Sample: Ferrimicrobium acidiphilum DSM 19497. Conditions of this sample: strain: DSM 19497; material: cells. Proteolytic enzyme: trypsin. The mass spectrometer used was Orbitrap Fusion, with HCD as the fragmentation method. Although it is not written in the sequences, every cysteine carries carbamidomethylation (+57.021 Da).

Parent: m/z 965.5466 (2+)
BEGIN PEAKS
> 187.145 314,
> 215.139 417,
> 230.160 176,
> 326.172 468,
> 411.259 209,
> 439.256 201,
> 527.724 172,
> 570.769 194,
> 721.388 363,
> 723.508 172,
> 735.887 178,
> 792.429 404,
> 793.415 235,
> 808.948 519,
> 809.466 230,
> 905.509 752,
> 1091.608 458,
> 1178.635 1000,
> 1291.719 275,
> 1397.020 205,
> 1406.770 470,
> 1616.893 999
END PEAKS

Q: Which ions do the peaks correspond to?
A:
a2	187.145
b2	215.139
int PLD	326.172
b4	411.259
int PLDI	439.256
y7	721.388
y8	792.429
y16++	808.948
y9	905.509
y11	1091.608
y12	1178.635
y13	1291.719
y14	1406.770
y16	1616.893

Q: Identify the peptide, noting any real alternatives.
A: TLVPLDISSVLASVTATSR, probability 0.99

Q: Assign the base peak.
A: The identity of the m/z 1178.635 peak is y12: the last 12 residues (SSVLASVTATSR), charge 1+.

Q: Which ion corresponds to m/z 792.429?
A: m/z 792.429 corresponds to y8, i.e. the last 8 residues (ASVTATSR), charge 1+.